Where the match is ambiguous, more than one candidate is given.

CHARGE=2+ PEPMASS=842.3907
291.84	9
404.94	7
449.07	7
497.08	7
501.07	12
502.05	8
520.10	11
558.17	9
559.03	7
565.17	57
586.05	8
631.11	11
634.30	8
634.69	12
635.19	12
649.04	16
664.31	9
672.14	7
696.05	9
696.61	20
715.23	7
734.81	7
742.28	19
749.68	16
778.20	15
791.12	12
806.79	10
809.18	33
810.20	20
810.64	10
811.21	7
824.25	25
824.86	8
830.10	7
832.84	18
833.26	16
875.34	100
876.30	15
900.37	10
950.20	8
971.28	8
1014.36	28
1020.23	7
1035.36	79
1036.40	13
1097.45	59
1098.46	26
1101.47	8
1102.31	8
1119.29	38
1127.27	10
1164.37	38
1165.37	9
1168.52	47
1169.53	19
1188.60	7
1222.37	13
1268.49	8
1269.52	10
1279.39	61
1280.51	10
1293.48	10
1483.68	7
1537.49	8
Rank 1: AGYLDEC[Carbamidomethyl]PNVGTM[Oxidation]LK
Estimated confidence: very high, 99%
PTMs: carbamidomethylation on C7 and oxidation on M13
Calculated monoisotopic mass: 1682.7644 Da
Cleavages seen: 9 of 14
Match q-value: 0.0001
Neutral mass: 1682.767 Da
Marked peaks:
- 875.34: y8
- 1035.36: y9
- 1279.39: y11
- 565.17: y5
- 1119.29: b10
- 1164.37: y10
- 809.18: b7
- 810.20: b7 iso1
- 696.61: y12^2
- 833.26: prec-H2O^2
- 649.04: b6
- 778.20: y7 or y13^2
- 876.30: y8 iso1
- 1036.40: y9 iso1
- 791.12: b7-H2O
- 631.11: b6-H2O
- 520.10: b5
- 1280.51: y11 iso1
- 806.79: y14^2
- 291.84: b3
- 1165.37: y10 iso1
- 664.31: y6
- 1102.31: b10-NH3
- 1537.49: b14
- 1101.47: b10-H2O
- 1020.23: b9
- 404.94: b4

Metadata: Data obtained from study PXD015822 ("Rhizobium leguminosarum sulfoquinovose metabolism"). Sample source (organism): Rhizobium cf. leguminosarum. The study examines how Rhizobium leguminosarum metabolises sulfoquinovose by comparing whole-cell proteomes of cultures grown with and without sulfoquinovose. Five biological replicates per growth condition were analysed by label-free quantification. Sample conditions: material: whole cell lysate; treatment: sulfoquinovose. Proteolysis: trypsin. Precursors were fragmented using CID; instrument: LTQ Orbitrap Elite. Expect fragment mass errors of up to 0.5 m/z.